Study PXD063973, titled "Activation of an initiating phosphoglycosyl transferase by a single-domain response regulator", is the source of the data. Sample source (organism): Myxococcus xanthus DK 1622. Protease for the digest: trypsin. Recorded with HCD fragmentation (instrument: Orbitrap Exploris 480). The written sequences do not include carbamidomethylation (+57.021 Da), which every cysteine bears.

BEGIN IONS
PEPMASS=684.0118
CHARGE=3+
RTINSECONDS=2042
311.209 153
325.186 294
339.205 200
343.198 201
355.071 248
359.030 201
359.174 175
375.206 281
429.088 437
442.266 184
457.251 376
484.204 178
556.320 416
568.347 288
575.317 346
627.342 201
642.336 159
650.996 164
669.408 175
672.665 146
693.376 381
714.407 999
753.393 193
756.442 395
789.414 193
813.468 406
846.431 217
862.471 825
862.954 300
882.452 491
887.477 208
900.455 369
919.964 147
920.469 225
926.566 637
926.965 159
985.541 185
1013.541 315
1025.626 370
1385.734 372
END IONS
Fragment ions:
  457.251 y4+
  556.320 y5+
  669.408 y6+
  756.442 y7+
  887.477 y8+
  642.336 y12++
  846.431 y16++
  919.964 y17++
  359.174 b3+
  920.469 y17++ iso1
Best hit: NPFDGVHPGELMSLVANPR
Reliability: 0.90
Other candidates: none
Mods: none; Molecular formula: C90H140N26O27S; Matched intensity: 20%; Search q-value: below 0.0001; Source protein: Serine/threonine protein kinase (MXAN_6570, Q1CY31); Residues: 251-269; Protein's organism: Myxococcus xanthus
Probable second peptide in the scan: LTQVLVPLLEDK, 2+, precursor 684.41. Ions: b3+ 343.198, b4+ 442.266, y6+ 714.407, y7+ 813.468, y9+ 1025.626